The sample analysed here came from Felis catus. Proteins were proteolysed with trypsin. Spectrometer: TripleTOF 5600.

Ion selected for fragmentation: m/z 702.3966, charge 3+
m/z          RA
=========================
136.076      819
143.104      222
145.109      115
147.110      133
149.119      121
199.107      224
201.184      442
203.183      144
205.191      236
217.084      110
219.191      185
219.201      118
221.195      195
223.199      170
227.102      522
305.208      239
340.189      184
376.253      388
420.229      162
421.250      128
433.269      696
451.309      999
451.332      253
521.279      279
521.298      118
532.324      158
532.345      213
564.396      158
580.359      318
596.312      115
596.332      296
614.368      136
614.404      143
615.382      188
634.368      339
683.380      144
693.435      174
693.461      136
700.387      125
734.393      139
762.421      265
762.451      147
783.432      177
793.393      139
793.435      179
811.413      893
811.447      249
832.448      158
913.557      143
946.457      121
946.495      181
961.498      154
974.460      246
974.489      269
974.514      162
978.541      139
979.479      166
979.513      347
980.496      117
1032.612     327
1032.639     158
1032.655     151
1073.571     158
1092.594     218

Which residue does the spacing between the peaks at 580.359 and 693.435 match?
Spacing 113.076 -> leucine or isoleucine (L/I), residue mass 113.084.

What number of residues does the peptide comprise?
13 amino acid residues.

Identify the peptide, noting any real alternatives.
  [+304.2054]-AGYSQYVPEILEK[+304.2054] (secure, 99%)

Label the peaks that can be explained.
136.076	Y immonium
376.253	b1
433.269	b2
580.359	y2
596.332	b3
683.380	b4
693.435	y3
783.432	a5
811.413	b5
946.495	a6
974.489	b6
1032.612	y6
1073.571	b7

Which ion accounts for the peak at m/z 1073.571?
What appears at m/z 1073.571 is b7, namely the first 7 residues (AGYSQYV), charge 1+.

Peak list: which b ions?
b1, b2, b3, b4, b5, b6 and b7.

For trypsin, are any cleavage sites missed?
The peptide contains none.